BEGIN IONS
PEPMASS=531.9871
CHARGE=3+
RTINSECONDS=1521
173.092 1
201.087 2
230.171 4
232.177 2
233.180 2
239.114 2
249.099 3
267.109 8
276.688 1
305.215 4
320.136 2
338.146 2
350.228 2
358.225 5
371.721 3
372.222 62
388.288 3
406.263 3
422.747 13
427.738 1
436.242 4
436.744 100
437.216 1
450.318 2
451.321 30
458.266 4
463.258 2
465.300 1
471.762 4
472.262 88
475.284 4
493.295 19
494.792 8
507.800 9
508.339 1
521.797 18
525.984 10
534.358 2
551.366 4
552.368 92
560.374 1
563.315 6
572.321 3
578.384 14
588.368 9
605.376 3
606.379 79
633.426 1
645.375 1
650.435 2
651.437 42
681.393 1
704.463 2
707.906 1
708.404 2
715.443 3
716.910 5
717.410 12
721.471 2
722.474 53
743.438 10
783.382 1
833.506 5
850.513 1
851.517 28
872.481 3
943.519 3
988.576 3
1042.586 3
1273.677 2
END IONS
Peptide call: [TMTpro]-TSIHEAVTK[TMTpro]
Match confidence: confident, 99%
Protein match: Aspartate aminotransferase, cytoplasmic (Got1, P05201)
Precursor neutral mass: 1592.939 Da
Stretches of unproven order: none
Marked peaks: 436.744 (b5(2+)), 552.368 (y2), 472.262 (b6(2+)), 606.379 (b3), 372.222 (b4(2+)), 722.474 (y4), 651.437 (y3), 451.321 (y1), 851.517 (y5), 493.295 (b2), 521.797 (b7(2+)), 578.384 (a3), 525.984 (precursor-18(3+)), 743.438 (b4), 588.368 (b3-18), 494.792 (y6(2+)), 267.109 (int HE), 563.315 (b8-18(2+)), 833.506 (y5-18), 475.284 (b2-18), 305.215 (tag ion), 572.321 (b8(2+)), 406.263 (b1), 872.481 (b5), 249.099 (int HE-18), 988.576 (y6), 1042.586 (b7), 943.519 (b6), 715.443 (a4), 320.136 (int HEA-18), 201.087 (int EA), 463.258 (b6-18(2+)), 534.358 (y2-18), 338.146 (int HEA), 239.114 (int HE-28), 704.463 (y4-18), 437.216 (int HEAV), 633.426 (y3-18), 173.092 (int EA-28), 276.688 (y2(2+)), 427.738 (b5-18(2+)), 465.300 (a2)

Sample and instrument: The analysed material came from Mus musculus. Cleaved with trypsin. The data were collected using HCD fragmentation.